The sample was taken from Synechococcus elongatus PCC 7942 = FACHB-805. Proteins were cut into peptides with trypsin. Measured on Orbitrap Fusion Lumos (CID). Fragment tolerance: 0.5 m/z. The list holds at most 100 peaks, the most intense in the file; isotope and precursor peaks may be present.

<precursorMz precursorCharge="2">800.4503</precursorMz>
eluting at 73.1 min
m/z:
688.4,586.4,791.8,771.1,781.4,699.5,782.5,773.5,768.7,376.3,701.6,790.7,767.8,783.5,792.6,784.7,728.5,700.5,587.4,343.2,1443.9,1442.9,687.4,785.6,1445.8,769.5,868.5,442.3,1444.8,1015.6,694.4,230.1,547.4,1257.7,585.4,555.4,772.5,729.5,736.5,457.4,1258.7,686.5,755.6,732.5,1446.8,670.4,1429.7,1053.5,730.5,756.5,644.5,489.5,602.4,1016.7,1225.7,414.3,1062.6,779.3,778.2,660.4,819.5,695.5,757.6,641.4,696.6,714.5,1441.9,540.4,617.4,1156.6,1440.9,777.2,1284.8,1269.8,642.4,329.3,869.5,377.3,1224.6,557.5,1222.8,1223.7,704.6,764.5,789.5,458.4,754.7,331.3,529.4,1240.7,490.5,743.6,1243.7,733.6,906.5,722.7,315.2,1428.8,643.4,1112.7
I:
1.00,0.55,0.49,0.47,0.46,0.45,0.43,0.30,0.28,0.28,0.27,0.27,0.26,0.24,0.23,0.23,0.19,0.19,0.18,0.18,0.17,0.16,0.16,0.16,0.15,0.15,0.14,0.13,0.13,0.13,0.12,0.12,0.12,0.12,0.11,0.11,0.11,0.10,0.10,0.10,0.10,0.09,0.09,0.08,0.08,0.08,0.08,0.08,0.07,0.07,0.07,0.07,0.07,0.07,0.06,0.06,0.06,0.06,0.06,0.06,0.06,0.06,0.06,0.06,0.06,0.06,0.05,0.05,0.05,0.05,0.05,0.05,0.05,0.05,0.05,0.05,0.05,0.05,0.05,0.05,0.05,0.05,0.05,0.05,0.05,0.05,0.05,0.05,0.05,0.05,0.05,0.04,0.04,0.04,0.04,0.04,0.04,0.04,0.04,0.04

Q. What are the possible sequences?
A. (+229.16)-LNQFSSFGNK(+229.16)
ID confidence: 0.99

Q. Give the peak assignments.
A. 315.2 (a1), 343.2 (b1), 376.3 (y1), 377.3 (y1 isotope), 457.4 (b2), 529.4 (y3-18), 547.4 (y3), 557.5 (a3), 585.4 (b3), 694.4 (y4), 695.5 (y4 isotope), 714.5 (b4-18), 732.5 (b4), 733.6 (b4 isotope), 764.5 (y5-17), 781.4 (y5), 791.8 (prec-18(2+)), 819.5 (b5), 868.5 (y6), 869.5 (y6 isotope), 906.5 (b6), 1015.6 (y7), 1016.7 (y7 isotope), 1053.5 (b7), 1224.6 (b9), 1240.7 (y9-17), 1257.7 (y9), 1258.7 (y9 isotope)

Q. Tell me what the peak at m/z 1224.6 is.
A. The peak at m/z 1224.6 is assigned to b9, which represents the first 9 residues (LNQFSSFGN), charge 1+.